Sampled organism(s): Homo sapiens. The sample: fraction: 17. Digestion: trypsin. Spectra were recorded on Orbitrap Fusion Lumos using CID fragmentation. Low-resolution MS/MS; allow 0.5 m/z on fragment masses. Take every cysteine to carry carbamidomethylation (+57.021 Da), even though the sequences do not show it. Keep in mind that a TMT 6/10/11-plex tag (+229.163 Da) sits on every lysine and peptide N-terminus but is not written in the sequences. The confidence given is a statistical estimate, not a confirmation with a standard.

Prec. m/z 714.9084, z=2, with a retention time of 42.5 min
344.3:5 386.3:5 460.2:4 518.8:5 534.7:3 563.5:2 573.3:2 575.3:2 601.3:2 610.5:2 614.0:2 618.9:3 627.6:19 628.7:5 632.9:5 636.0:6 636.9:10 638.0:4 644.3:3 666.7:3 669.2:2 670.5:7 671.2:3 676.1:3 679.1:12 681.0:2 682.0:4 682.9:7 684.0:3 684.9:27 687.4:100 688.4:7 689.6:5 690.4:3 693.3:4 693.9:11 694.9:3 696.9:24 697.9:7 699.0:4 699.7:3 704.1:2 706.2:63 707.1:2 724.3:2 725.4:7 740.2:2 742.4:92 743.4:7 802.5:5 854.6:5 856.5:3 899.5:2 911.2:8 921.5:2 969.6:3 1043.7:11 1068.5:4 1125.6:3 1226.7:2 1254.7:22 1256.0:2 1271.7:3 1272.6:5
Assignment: RQLDNIVGER
Match confidence: 99%
Modified residues: only the fixed ones
Monoisotopic mass: 1427.8048 Da
Bond coverage: 8 of 9
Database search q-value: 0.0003
From protein: Keratin, type II cytoskeletal 6B (KRT6B, P04259)
Precursor neutral mass: 1427.802 Da
Order not shown by the fragments: Q2-L3
Annotation:
344.3 5 none
386.3 5 b1
460.2 4 y4
518.8 5 none
534.7 3 none
563.5 2 none
573.3 2 y5
575.3 2 none
601.3 2 none
610.5 2 b3-NH3
614.0 2 none
618.9 3 none
627.6 19 b3
628.7 5 b3+i
632.9 5 none
636.0 6 none
636.9 10 none
638.0 4 none
644.3 3 none
666.7 3 none
669.2 2 none
670.5 7 y6-NH3
671.2 3 none
676.1 3 none
679.1 12 none
681.0 2 none
682.0 4 none
682.9 7 none
684.0 3 none
684.9 27 none
687.4 100 y6
688.4 7 y6+i
689.6 5 none
690.4 3 none
693.3 4 none
693.9 11 none
694.9 3 none
696.9 24 none
697.9 7 none
699.0 4 none
699.7 3 none
704.1 2 none
706.2 63 precursor-H2O(2+)
707.1 2 none
724.3 2 none
725.4 7 b4-NH3
740.2 2 none
742.4 92 b4
743.4 7 b4+i
802.5 5 y7
854.6 5 none
856.5 3 b5
899.5 2 none
911.2 8 none
921.5 2 none
969.6 3 b6
1043.7 11 y9
1068.5 4 b7
1125.6 3 b8
1226.7 2 none
1254.7 22 b9
1256.0 2 none
1271.7 3 none
1272.6 5 none